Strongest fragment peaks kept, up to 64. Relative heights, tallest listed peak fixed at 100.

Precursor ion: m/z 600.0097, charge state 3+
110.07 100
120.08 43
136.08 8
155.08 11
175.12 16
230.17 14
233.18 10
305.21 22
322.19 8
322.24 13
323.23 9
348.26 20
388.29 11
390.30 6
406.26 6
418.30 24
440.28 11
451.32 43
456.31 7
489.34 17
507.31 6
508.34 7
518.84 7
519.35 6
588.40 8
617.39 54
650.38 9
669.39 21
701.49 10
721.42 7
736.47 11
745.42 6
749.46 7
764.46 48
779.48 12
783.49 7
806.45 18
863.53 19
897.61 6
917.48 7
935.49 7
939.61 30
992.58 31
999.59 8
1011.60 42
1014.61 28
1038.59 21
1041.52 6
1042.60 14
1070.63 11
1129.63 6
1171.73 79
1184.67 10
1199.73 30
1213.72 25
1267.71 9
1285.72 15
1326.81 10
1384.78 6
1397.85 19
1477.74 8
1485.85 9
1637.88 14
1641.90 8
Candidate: [TMTpro]-LAQFVEHW[Dioxidation]K[TMTpro] 90%
Modified residues: a TMTpro tag on the N-terminus, dioxidation on W8 and a TMTpro tag on K9; Chemical formula: C72[13C]14H130N16[15N]4O21; Mass error: +0.1 ppm; Bond coverage: 8 of 8; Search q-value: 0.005
Labelled peaks: 110.07 = imm H, 120.08 = imm F, 305.21 = tag ion, 390.30 = a1, 418.30 = b1, 451.32 = y1, 489.34 = b2, 617.39 = b3, 669.39 = y2, 736.47 = a4, 764.46 = b4, 806.45 = y3, 863.53 = b5, 917.48 = y4-H2O, 935.49 = y4, 992.58 = b6, 1129.63 = b7

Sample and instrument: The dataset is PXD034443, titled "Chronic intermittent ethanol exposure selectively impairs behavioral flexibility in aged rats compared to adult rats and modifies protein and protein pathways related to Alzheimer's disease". Organism of origin: Rattus norvegicus. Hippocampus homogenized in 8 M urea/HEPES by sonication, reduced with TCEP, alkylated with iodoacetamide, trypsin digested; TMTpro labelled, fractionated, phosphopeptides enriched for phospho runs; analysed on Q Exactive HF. Proteins were digested with trypsin. Data acquired on Q Exactive HF.